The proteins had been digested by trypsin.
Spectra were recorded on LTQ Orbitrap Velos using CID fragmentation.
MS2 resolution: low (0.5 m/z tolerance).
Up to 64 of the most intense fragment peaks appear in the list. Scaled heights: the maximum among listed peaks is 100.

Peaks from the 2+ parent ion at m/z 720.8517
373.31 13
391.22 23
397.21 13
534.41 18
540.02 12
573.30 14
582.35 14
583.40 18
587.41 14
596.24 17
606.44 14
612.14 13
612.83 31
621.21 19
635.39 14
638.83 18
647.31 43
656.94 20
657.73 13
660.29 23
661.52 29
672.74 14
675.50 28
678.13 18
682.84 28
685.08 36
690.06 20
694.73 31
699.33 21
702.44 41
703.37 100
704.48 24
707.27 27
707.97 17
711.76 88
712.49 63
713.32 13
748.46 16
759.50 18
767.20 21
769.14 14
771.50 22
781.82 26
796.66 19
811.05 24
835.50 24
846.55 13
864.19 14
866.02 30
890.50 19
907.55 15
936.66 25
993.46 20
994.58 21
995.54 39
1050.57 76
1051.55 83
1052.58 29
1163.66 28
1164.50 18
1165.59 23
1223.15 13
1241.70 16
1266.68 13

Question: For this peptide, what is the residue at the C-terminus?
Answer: K (lysine).

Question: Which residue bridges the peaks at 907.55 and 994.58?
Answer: They sit 87.03 apart, and that matches serine (S) (residue mass 87.03).

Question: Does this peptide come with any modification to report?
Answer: Modifications to report: none.

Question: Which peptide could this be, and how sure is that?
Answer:
1. NYLGGTSTISDNAK [confident, 99%]

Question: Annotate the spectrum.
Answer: 373.31 b3-18, 391.22 b3, 534.41 y5, 582.35 y12^2, 606.44 b6, 647.31 y6, 711.76 precursor-18^2, 748.46 y7, 835.50 y8, 890.50 b9-17, 907.55 b9, 936.66 y9, 993.46 y10, 994.58 b10, 1050.57 y11, 1163.66 y12, 1164.50 y12+i, 1266.68 a13

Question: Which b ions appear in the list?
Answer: b3, b6, b9 and b10.

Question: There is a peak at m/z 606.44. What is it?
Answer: m/z 606.44 is identified as b6, representing the first 6 residues (NYLGGT), charge 1+.